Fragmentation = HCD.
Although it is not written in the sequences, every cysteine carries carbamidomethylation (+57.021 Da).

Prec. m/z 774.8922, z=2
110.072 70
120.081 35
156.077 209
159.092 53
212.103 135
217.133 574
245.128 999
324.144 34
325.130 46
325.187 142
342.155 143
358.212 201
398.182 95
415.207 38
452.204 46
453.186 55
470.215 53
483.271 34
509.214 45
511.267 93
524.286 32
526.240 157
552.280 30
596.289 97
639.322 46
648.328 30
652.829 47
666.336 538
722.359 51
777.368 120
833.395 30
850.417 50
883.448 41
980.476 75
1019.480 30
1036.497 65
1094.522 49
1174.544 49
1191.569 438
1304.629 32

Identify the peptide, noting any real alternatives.
PFLPNWQPVQWH
Conf.: high
Alternative assignments: n/a

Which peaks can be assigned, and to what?
* 245.128 = b2
* 217.133 = a2
* 666.336 = y5
* 1191.569 = y9
* 156.077 = y1
* 358.212 = b3
* 526.240 = internal PNWQ
* 342.155 = y2
* 325.187 = internal LPN
* 212.103 = internal PN
* 777.368 = y6-NH3
* 596.289 = y9²⁺
* 398.182 = internal PNW
* 511.267 = internal LPNW
* 980.476 = y7
* 110.072 = immonium H
* 453.186 = y3-NH3
* 470.215 = y3
* 159.092 = immonium W
* 722.359 = internal PNWQPV
* 1094.522 = y8
* 1174.544 = y9-NH3
* 652.829 = y10²⁺
* 452.204 = y3-H2O
* 883.448 = b7
* 120.081 = immonium F
* 324.144 = y2-H2O
* 552.280 = b5-NH3